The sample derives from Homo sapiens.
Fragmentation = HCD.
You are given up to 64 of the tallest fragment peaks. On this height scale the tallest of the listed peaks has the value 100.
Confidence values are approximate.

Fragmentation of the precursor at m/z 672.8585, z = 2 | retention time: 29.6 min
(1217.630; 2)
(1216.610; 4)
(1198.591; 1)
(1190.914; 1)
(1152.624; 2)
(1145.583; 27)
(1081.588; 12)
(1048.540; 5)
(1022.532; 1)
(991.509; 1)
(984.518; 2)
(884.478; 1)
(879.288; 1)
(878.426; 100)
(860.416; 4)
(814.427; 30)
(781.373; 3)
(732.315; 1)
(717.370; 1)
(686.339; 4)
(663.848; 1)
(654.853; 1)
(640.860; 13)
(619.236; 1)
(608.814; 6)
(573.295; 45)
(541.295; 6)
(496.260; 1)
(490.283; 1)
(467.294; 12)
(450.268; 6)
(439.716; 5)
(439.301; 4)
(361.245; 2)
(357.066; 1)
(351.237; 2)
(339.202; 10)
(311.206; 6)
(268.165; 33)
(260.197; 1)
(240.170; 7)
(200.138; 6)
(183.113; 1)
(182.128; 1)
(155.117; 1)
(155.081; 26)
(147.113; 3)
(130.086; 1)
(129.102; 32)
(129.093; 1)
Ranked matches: {"KAPGIPSGM(ox)ETLK": "99%"}
Mods: oxidation on M9 | Matched intensity: 92% | Bonds covered: 10 of 12 | Species: Homo sapiens | Neutral mass: 1343.702 Da | Residues whose order the peaks leave open: S7-M9
Peak labels: 878.43 y8; 573.30 y11^2+; 268.17 int. PGI; 129.10 y1-H2O; 814.43 y8-CH4SO; 1145.58 y11; 155.08 int. PG; 640.86 p-CH4SO^2+; 467.29 b5; 1081.59 y11-CH4SO; 339.20 int. APGI; 450.27 b5-NH3; 541.30 y11-CH4SO^2+; 200.14 b2; 608.81 y12^2+; 439.72 y8^2+; 1048.54 y10; 1216.61 y12; 439.30 a5; 860.42 y8-H2O; 147.11 y1; 781.37 y7; 1152.62 y12-CH4SO; 361.25 y3; 182.13 b2-H2O; 991.51 y9; 619.24 int. PSGM(ox)ET; 717.37 y7-CH4SO; 1198.59 b12; 130.09 y1-NH3; 496.26 y9^2+; 663.85 p-H2O^2+; 183.11 b2-NH3; 490.28 y4; 260.20 y2